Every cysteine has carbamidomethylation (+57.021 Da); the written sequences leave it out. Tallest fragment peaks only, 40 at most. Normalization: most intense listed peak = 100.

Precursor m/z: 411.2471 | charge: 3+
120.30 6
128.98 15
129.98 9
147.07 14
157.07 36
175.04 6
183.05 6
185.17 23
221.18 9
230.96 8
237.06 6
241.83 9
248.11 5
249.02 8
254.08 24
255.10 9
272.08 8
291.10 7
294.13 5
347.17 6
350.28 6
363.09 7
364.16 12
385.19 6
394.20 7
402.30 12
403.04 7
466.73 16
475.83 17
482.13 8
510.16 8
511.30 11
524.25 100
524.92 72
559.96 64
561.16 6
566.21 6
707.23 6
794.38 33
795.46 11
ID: IAPRPASGPIRP (99%)
Precursor mass error: -0.2 ppm; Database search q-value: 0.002; Protein match: Large ribosomal subunit protein eL13 (RPL13, P26373); Species: Homo sapiens; Termini: one end was not made by the enzyme
Peak labels:
  157.07 a_2+
  185.17 b_2+
  241.83 y_4++
  254.08 a_3+ or y_2-H2O+
  272.08 y_2+
  347.17 b_7++
  385.19 y_3+
  466.73 y_9-H2O++
  475.83 y_9++
  482.13 y_4+
  524.25 y_10++
  559.96 y_11++
  794.38 y_8+
  795.46 y_8+ M+1

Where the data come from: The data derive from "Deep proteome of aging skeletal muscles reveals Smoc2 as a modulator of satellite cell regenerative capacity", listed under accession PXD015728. In terms of species, the sample is from Homo sapiens. Protease: trypsin. The measurements were made on Orbitrap Fusion Lumos. The fragment scans are low resolution (about ±0.5 m/z).